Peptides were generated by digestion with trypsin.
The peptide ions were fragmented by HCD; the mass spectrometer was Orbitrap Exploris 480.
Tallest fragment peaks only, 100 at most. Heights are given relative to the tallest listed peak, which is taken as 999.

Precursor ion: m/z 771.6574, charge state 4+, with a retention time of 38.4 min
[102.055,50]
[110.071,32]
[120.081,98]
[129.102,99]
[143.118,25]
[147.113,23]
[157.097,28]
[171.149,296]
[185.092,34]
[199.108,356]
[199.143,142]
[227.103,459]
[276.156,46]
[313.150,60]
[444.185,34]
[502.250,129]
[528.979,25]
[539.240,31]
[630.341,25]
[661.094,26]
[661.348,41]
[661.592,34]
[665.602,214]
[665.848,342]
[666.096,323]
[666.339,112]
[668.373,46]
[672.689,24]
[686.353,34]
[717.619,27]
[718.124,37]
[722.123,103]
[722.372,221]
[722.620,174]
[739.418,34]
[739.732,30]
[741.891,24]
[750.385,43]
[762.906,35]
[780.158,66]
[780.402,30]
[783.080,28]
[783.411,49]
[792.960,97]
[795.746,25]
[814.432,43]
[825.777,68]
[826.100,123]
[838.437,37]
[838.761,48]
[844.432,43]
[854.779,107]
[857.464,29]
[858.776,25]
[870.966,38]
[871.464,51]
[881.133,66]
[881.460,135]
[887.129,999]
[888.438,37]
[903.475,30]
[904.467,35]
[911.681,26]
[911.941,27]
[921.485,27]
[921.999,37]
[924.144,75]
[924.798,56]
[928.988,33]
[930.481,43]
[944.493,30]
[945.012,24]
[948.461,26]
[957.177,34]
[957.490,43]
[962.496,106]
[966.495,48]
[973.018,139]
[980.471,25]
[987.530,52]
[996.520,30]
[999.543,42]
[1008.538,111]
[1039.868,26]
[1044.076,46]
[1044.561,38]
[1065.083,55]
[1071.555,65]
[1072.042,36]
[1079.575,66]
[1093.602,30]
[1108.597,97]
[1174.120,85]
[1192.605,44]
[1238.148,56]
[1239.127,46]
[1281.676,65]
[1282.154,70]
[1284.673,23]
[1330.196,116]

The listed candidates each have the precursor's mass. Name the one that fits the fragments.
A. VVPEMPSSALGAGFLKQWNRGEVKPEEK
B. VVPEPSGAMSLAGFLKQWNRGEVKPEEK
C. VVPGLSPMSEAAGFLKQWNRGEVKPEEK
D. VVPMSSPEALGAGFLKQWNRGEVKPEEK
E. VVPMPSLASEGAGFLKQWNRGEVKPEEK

It is B, VVPEPSGAMSLAGFLKQWNRGEVKPEEK.

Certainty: very strong
Fragment assignments: y1 = 147.113 | y2 = 276.156 | y4 = 502.250 | y5 = 630.341 | y11^2+ = 686.353 | y12^2+ = 750.385 | y13^2+ = 814.432 | y14^2+ = 870.966 | y15^2+ = 944.493 | y16^2+ = 973.018 | y17^2+ = 1008.538 | y17^3+ = 672.689 | y18^2+ = 1065.083 | y19^2+ = 1108.597 | y20^2+ = 1174.120 | y20^3+ = 783.080 | y22^2+ = 1238.148 | y22^3+ = 825.777 | y23^2+ = 1281.676 | y23^3+ = 854.779 | y24^2+ = 1330.196 | y24^3+ = 887.129 | y26^3+ = 962.496 | y26^4+ = 722.123 | b2 = 199.143 | b7 = 666.339 | y1-H2O = 129.102 | y17-H2O^2+ = 999.543 | a2 = 171.149 | int(PSGA) = 313.150 | immonium E = 102.055 | immonium F = 120.081 | y26^4+ isotope = 722.372 | y26^4+ 2nd isotope = 722.620 | y20^3+ isotope = 783.411 | y14^2+ isotope = 871.464